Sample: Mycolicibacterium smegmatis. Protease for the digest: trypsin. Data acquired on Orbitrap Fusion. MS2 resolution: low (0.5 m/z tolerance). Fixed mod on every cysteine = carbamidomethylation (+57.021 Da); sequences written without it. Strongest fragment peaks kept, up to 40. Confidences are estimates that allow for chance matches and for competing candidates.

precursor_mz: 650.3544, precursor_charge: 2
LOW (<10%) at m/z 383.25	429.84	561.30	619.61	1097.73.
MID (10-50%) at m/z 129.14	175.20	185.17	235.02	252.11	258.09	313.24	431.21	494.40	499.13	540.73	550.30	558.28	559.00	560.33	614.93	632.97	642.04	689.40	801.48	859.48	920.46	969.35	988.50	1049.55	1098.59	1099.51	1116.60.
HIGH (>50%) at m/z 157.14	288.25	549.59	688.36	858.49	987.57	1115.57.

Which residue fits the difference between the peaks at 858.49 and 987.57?
The gap comes to 129.08. The residue that fits is glutamate (E), residue mass 129.04.

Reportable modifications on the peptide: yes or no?
No, none to report.

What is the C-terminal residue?
Arginine (R)

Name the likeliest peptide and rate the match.
AIQEGIKEQQR (almost certain)

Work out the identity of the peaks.
175.20 = y1 | 431.21 = y3 | 560.33 = y4 | 688.36 = y5 | 801.48 = y6 | 858.49 = y7 | 429.84 = y7^2 | 987.57 = y8 | 494.40 = y8^2 | 1115.57 = y9 | 558.28 = y9^2 | 614.93 = y10^2 | 185.17 = b2 | 313.24 = b3 | 1098.59 = y9-17 | 157.14 = a2 | 561.30 = y4+i | 689.40 = y5+i | 859.48 = y7+i | 988.50 = y8+i | 1099.51 = y9-17+i | 1116.60 = y9+i